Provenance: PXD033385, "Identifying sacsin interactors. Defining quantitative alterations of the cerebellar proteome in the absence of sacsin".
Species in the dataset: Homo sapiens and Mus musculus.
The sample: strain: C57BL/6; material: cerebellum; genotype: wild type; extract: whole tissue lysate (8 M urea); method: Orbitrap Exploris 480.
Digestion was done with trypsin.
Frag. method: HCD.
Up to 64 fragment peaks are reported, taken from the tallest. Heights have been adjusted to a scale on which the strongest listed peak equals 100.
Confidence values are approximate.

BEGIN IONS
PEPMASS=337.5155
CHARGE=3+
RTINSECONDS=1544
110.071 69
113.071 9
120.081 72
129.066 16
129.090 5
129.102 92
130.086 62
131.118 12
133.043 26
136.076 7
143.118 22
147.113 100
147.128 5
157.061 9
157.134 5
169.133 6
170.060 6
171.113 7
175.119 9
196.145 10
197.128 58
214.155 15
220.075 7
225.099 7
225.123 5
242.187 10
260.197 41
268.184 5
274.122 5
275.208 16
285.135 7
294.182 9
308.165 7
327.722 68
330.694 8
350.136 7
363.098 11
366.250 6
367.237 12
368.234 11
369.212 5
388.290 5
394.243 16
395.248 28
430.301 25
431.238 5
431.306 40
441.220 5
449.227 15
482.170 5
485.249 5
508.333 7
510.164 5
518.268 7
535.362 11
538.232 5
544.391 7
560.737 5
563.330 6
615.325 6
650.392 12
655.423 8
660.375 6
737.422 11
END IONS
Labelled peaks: 147.113 = y1+ +K, 275.208 = y2+ +K, 388.290 = y3+ +L, 535.362 = y4+ +F, 268.184 = y4++, 650.392 = y5+ +D, 737.422 = y6+ +S, 369.212 = y6++, 449.227 = y7++ +C[Carbamidomethyl], 274.122 = b2+ +LC[Carbamidomethyl], 129.102 = y1-H2O+, 130.086 = y1-NH3+, 350.136 = internal SDF, 363.098 = internal C[Carbamidomethyl]SD, 510.164 = internal C[Carbamidomethyl]SDF, 120.081 = immonium F, 133.043 = immonium C(cam)
Peptide: LC[Carbamidomethyl]SDFLKK, 99%
Chemical formula: C45H75N11O13S | Monoisotopic mass: 1009.5267 Da | Error: -2.0 ppm | Share of listed intensity explained: 41% | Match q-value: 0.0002 | Measured neutral mass: 1009.525 Da | Order not fixed by the main ion series: none